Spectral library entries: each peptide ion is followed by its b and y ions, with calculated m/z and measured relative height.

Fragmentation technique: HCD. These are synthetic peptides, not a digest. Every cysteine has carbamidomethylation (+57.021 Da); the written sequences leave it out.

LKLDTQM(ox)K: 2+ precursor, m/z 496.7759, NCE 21
147.113 0.067 y1
242.186 0.402 b2
294.148 0.028 y2
355.270 0.089 b3
440.234 0.285 y7 2+
470.297 0.072 b4
523.254 0.115 y4
638.281 0.188 y5
699.404 0.028 b6
751.365 1.000 y6
846.439 0.058 b7
879.460 0.024 y7

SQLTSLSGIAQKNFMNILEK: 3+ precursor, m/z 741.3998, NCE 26
147.113 0.024 y1
216.098 0.695 b2
276.155 0.015 y2
329.182 0.160 b3
389.239 0.025 y3
430.230 0.062 b4
517.262 0.006 b5
568.810 0.006 y9 2+
616.366 0.019 y5
630.346 0.006 b6
632.840 0.010 y10 2+
668.358 0.032 y11 2+
717.378 0.007 b7
724.900 0.016 y12 2+
738.396 0.017 b14 2+
747.407 0.022 y6
753.411 0.104 y13 2+
796.927 0.192 y14 2+
853.469 0.145 y15 2+
894.475 0.024 y7
896.985 0.379 y16 2+
947.509 0.819 y17 2+
1004.051 1.000 y18 2+
1008.518 0.040 y8
1136.613 0.009 y9
1335.709 0.022 y11

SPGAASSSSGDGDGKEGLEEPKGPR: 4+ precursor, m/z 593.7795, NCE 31
175.119 0.040 y1
185.092 0.445 b2
242.114 0.539 b3
277.674 0.526 y5 2+
313.151 0.441 b4
329.193 0.183 y3
342.195 0.034 y6 2+
371.196 0.036 y10 3+
384.188 0.289 b5
406.717 0.037 y7 2+
413.895 0.023 y11 3+
432.902 0.283 y12 3+
457.288 0.054 y4
471.220 0.070 b6
490.251 0.384 y14 3+
491.769 0.137 y9 2+
528.594 0.076 y15 3+
547.601 0.161 y16 3+
554.341 0.395 y5
556.291 0.205 y10 2+
576.611 0.357 y17 3+
605.622 0.360 y18 3+
634.633 0.613 y19 3+
645.284 0.065 b8
648.849 0.309 y12 2+
663.643 1.000 y20 3+
681.975 0.078 b22 3+
683.383 0.084 y6
687.322 0.893 y21 3+
706.362 0.097 y13 2+
711.001 0.234 y22 3+
730.009 0.547 y23 3+
733.333 0.033 b24 3+
734.873 0.380 y14 2+
762.359 0.100 y24 3+
789.337 0.039 b10
792.387 0.181 y15 2+
812.426 0.113 y7
820.897 0.448 y16 2+
864.413 0.416 y17 2+
904.364 0.054 b11
907.929 0.312 y18 2+
909.885 0.032 b20 2+
951.445 0.304 y19 2+
982.532 0.061 y9
994.961 0.158 y20 2+
1030.480 0.054 y21 2+
1076.413 0.031 b13
1111.574 0.065 y10

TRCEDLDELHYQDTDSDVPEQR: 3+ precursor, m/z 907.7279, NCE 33
175.119 0.172 y1
258.156 0.032 b2
303.178 0.313 y2
445.687 0.031 b7 2+
510.209 0.043 b8 2+
529.273 0.458 y4
628.341 0.747 y5
635.280 0.434 b10 2+
662.256 0.325 b5
716.812 0.118 b11 2+
743.368 0.037 y6
775.340 0.076 b6
780.841 0.079 b12 2+
795.345 0.110 y13 2+
830.400 0.376 y7
838.354 0.143 b13 2+
890.367 0.536 b7
945.427 0.111 y8
946.392 0.038 b15 2+
1019.410 0.905 b8
1030.464 0.027 y17 2+
1046.475 0.329 y9
1047.421 0.252 b17 2+
1096.955 0.026 b18 2+
1132.494 1.000 b9
1161.502 0.313 y10
1269.553 0.142 b10
1289.560 0.282 y11
1452.624 0.323 y12
1589.683 0.032 y13

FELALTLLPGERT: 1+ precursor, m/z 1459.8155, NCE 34
276.167 0.593 y2
277.118 0.418 b2
390.202 0.740 b3
461.239 0.654 b4
559.283 0.915 y5
574.324 0.281 b5
672.367 0.374 y6
675.371 0.579 b6
785.452 0.208 y7
788.455 0.396 b7
886.499 0.139 y8
901.539 0.086 b8
1183.704 1.000 y11
1312.747 0.518 y12
1340.757 0.394 b12

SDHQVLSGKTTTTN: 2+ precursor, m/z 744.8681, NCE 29
133.061 0.200 y1
234.108 0.259 y2
340.125 0.765 b3
468.184 0.957 b4
567.252 1.000 b5
643.839 0.519 y12 2+
680.336 0.426 b6
722.368 0.298 y7
809.400 0.430 y8
922.484 0.689 y9
1021.552 0.443 y10
1149.611 0.250 y11

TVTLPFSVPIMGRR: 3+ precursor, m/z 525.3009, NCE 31
175.119 0.033 y1
201.123 0.180 b2
260.145 0.002 y4 2+
302.171 0.094 b3
388.242 0.005 y3
414.747 0.010 y7 2+
415.255 0.009 b4
458.263 0.026 y8 2+
531.797 0.044 y9 2+
580.324 0.972 y10 2+
632.366 0.004 y5
636.866 0.134 y11 2+
687.390 1.000 y12 2+
729.419 0.068 y6
736.924 0.018 y13 2+
828.487 0.005 y7
915.519 0.013 y8
1062.588 0.006 y9
1159.641 0.011 y10

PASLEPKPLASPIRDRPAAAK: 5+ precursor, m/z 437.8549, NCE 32
147.113 0.109 y1
169.097 0.187 b2
218.150 0.032 y2
256.129 0.321 b3
289.187 0.021 y3
307.193 0.021 y6 2+
369.213 0.159 b4
418.242 0.117 y12 3+
455.937 0.135 y13 3+
457.277 0.041 y5
467.274 0.020 b9 2+
488.288 0.792 y14 3+
498.256 0.211 b5
530.986 0.039 y15 3+
547.825 0.099 y10 2+
591.341 0.178 y11 2+
595.309 0.050 b6
606.351 0.020 y17 3+
609.348 0.044 b17 3+
613.378 0.056 y6
626.860 1.000 y12 2+
644.046 0.029 y18 3+
673.057 0.054 y19 3+
683.402 0.797 y13 2+
723.404 0.108 b7
728.405 0.015 y7
731.928 0.854 y14 2+
795.976 0.036 y15 2+
844.502 0.099 y16 2+
909.023 0.010 y17 2+

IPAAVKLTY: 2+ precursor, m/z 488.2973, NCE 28
182.081 0.047 y1
211.144 0.047 b2
282.181 0.013 b3
283.129 0.029 y2
353.218 0.008 b4
396.213 0.003 y3
397.760 0.008 b8 2+
431.755 1.000 y8 2+
452.287 0.008 b5
524.308 0.028 y4
580.382 0.026 b6
623.376 0.031 y5
693.466 0.010 b7
694.413 0.077 y6
765.451 0.142 y7
794.513 0.008 b8
862.503 0.093 y8

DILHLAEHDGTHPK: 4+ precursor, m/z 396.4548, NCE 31
122.586 0.011 y2 2+
147.113 0.260 y1
191.116 0.059 y3 2+
229.118 0.093 b2
244.166 1.000 y2
264.465 0.026 y7 3+
381.224 0.055 y3
396.193 0.528 y7 2+
414.539 0.647 y11 3+
452.234 0.329 y12 3+
460.715 0.026 y8 2+
479.261 0.015 b4
496.233 0.214 y9 2+
539.294 0.248 y5
552.775 0.440 y10 2+
621.305 0.146 y11 2+
654.321 0.343 y6
791.379 0.062 y7
920.422 0.027 y8
991.459 0.050 y9

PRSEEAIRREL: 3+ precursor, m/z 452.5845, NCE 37
132.102 0.232 y1
235.622 0.265 b4 2+
254.161 0.364 b2
287.177 0.093 y4 2+
300.143 0.271 b5 2+
335.661 0.156 b6 2+
341.193 0.124 b3
379.238 0.527 y6 2+
417.246 0.211 y3
443.759 0.327 y7 2+
470.236 0.579 b4
551.796 0.658 y9 2+
599.278 1.000 b5
612.826 0.178 b10 2+
670.315 0.430 b6

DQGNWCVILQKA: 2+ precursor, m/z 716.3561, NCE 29
218.150 1.000 y2
244.093 0.765 b2
301.114 0.220 b3
346.208 0.352 y3
415.157 0.205 b4
459.293 0.934 y4
509.281 0.076 y8 2+
572.377 0.483 y5
601.237 0.159 b5
658.843 0.101 y11 2+
671.445 0.218 y6
761.267 0.050 b6
831.476 0.553 y7
860.336 0.167 b7
973.420 0.192 b8
1017.555 0.379 y8
1086.504 0.084 b9
1131.598 0.141 y9
1188.619 0.647 y10
1214.562 0.057 b10